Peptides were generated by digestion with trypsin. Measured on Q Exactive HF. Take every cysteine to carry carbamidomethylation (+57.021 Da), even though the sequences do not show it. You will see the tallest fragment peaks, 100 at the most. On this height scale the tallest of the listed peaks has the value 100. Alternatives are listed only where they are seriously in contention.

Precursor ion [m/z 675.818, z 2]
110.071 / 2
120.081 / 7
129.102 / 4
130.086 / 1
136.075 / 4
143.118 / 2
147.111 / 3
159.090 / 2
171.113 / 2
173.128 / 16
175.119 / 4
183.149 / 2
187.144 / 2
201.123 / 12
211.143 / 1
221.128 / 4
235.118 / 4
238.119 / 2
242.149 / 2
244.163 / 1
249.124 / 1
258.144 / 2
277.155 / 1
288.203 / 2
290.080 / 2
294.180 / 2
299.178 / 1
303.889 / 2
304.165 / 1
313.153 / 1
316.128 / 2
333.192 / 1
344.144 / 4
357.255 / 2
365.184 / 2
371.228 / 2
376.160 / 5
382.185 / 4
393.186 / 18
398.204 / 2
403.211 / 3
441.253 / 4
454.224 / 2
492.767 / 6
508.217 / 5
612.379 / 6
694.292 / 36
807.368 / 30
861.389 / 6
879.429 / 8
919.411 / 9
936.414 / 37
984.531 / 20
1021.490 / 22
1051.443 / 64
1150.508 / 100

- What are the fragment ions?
  159.090,imm(W)
173.128,a2
175.119,y1
201.123,b2
344.144,internal VDE
376.160,y2-NH3
393.186,y2
508.217,y3
694.292,y4
807.368,y5
936.414,y6
1051.443,y7
1150.508,y8

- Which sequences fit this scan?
  TVVDEIWDW(diox)R (prob. 0.90)

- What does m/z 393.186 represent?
  Identity of m/z 393.186: y2 - the last 2 residues (WR), charge 1+.

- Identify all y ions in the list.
  y1, y2, y3, y4, y5, y6, y7 and y8.

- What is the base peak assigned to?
  The signal at m/z 1150.508 is annotated y8: the last 8 residues (VDEIWDWR), charge 1+.